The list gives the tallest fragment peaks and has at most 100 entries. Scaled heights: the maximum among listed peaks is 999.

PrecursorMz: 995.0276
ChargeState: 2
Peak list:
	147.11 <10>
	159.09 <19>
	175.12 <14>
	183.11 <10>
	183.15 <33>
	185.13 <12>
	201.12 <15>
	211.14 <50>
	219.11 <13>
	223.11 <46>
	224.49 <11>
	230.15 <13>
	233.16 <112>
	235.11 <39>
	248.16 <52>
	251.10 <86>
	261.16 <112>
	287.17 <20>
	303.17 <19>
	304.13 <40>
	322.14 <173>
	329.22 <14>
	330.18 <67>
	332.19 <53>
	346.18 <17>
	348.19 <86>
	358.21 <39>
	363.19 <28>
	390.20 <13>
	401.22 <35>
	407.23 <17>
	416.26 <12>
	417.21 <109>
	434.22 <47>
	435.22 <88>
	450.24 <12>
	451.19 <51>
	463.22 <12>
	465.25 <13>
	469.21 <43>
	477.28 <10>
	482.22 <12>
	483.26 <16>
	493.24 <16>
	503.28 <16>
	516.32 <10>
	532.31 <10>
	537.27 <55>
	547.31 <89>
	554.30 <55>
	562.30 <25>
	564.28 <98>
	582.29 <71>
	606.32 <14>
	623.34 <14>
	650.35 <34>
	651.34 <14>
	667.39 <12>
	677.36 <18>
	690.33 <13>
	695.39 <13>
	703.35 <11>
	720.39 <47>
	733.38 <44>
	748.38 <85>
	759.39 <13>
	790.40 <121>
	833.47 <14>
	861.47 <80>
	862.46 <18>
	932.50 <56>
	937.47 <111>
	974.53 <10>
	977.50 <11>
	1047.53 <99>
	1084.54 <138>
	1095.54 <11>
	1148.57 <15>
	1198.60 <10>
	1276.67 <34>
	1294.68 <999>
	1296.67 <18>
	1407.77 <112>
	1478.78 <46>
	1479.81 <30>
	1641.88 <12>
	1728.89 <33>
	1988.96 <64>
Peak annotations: {"y1 +K": 147.11, "y2 +T": 248.16, "y3 +D": 363.19, "y4 +A": 434.22, "y5 +L": 547.31, "y6 +W": 733.38, "y7 +G": 790.40, "y8 +F": 937.47, "y9 +F": 1084.54, "y11 +PI": 1294.68, "y12 +L": 1407.77, "y13 +A": 1478.78, "y14 +Y": 1641.88, "y15 +S": 1728.89, "b2 +FL": 261.16, "b3 +S": 348.19, "b5 +YA": 582.29, "b6 +L": 695.39, "y2-H2O": 230.15, "y11-H2O": 1276.67, "b3-H2O": 330.18, "b4-H2O": 493.24, "b5-H2O": 564.28, "b6-H2O": 677.36, "a2": 233.16, "a5": 554.30, "internal LS-H2O": 183.11, "internal LP-CO": 183.15, "internal AL": 185.13, "internal LS": 201.12, "internal LP": 211.14, "internal SY-CO": 223.11, "internal YA": 235.11, "internal SY": 251.10, "internal SYA-H2O": 304.13, "internal SYA": 322.14, "internal PIF": 358.21, "internal LSYA": 435.22, "internal IFFG": 465.25, "internal PIFFG": 562.30, "internal PIFFGW": 748.38, "imm. W": 159.09}
Plausible peptides: {"FLSYALPIFFGWLADTK": 0.99}
Modified residues: none; Molecular formula: C101H141N19O23; Precursor error: -2.1 ppm; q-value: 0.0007; Protein: Peptide transporter PTR2 (SMACR_07567, A0A8S8ZVS7); Protein positions: 137-153; Protein's organism: Sordaria macrospora; Neutral mass: 1988.041 Da; Residues the ladder does not order: F1-L2, P7-I8

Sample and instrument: Source species: Sordaria macrospora. The proteins had been digested by trypsin. For these measurements the instrument was Q Exactive HF. Where isotope peaks gave a fragment's charge, it was converted to its singly charged m/z.